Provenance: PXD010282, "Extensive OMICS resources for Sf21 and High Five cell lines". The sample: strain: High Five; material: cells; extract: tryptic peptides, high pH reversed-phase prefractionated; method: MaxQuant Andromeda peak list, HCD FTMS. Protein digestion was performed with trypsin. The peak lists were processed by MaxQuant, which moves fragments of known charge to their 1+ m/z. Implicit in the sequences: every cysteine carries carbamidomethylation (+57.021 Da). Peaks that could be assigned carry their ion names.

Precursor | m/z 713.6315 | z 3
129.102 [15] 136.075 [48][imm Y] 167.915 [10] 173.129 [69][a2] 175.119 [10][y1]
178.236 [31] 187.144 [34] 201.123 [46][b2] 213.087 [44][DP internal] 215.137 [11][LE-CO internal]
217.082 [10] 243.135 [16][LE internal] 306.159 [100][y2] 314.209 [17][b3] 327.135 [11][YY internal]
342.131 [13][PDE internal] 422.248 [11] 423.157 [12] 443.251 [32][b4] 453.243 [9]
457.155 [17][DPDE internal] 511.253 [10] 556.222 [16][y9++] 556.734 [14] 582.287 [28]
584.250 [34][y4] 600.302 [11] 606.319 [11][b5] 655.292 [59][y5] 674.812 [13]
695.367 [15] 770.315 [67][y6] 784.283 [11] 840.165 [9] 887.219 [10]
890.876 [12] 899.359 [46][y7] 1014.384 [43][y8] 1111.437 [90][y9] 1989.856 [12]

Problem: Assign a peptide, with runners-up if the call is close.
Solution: TVLEYYSGDPDEDAYDMR (prob. 99%)

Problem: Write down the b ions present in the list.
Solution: b2, b3, b4 and b5.

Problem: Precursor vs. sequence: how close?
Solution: The m/z calculates to 713.6335, so the error is -2.8 ppm.

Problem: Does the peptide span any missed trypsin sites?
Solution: None present.